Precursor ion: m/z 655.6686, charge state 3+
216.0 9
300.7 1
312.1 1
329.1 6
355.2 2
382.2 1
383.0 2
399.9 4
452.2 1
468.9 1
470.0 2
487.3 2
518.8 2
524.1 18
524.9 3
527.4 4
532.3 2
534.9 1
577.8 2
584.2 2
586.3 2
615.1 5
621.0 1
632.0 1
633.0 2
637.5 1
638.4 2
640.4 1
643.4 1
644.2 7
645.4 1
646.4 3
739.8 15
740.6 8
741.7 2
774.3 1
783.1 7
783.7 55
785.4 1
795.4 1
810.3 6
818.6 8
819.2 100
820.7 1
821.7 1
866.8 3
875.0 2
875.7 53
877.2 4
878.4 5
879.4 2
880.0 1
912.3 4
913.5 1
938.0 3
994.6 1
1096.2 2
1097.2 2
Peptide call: TNIASYSC[Carbamidomethyl]RPGDVIAVGGK, highly likely, 90%
Formula: C83H137N25O28S; Calculated mass: 1963.9786 Da; Precursor mass error: +2.8 ppm; Protein: Small ribosomal subunit protein uS4 (rpsD, B2UNG3); Protein positions: 127-145; Organism: Akkermansia muciniphila; Residues the ladder does not order: T1-N2, Y6-R9, P10-K19
Ions assigned:
216.0	b2
329.1	b3
739.8	y14++
783.7	y15++
819.2	y16++
875.7	y17++
912.3	y10
913.5	y10 M+1

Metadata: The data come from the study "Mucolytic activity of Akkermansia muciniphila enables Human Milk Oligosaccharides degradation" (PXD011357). Material from Akkermansia muciniphila ATCC BAA-835 was analysed. Sample details: strain: Muc T (ATCC BAA-835); material: cells; genotype: wild type; medium: basal medium with 0.5% purified mucin; time: 15 h. Digestion: trypsin. MS instrument: LTQ Orbitrap | fragmentation: CID. Fragment masses are of low resolution, good to about 0.5 m/z.